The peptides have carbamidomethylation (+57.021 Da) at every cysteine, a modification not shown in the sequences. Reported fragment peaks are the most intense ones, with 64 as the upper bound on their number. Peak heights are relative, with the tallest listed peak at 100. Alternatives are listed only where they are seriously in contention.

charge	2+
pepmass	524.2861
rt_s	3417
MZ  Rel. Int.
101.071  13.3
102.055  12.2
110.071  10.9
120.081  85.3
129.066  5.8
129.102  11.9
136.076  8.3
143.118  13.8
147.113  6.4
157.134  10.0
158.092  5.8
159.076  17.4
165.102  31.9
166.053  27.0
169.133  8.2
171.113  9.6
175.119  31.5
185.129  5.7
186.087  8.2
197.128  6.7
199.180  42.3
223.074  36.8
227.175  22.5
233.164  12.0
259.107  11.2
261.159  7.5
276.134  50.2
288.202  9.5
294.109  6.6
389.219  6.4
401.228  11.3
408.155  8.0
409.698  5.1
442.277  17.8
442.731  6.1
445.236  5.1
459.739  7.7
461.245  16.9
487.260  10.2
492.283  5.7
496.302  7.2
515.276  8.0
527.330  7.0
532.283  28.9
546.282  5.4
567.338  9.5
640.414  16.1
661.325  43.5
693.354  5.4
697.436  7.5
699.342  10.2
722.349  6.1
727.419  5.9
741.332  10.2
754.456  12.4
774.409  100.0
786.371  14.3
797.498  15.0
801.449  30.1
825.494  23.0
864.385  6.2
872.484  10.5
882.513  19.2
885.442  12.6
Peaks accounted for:
102.055,y1-CH4SO
159.076,y2-CH4SO
166.053,y1
223.074,y2
294.109,y3
408.155,y5
492.283,parent-CH4SO 2+
515.276,parent-H2O 2+
527.330,b5
640.414,b6
697.436,b7
754.456,b8
797.498,a9
825.494,b9
882.513,b10
ID: RAVTVLGGAGM[+15.9949]
Certainty: almost certain, 99%
Precursor mass error: +3.2 ppm
Explained intensity: 21%
Bonds covered: 6 of 10
Order taken from the database: R1-V5
Probably mixed in: IIVAGGQESM[+15.9949]SMAPHAAHLR (4+, m/z 523.77): y1 175.119, b2 227.175, y2 288.202, y4 496.302, y5 567.338, y7 801.449, y8 872.484

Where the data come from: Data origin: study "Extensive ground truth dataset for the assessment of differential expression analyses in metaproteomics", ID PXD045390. The digesting enzyme was trypsin. Mass spectrometer Orbitrap Exploris 480, fragmentation HCD.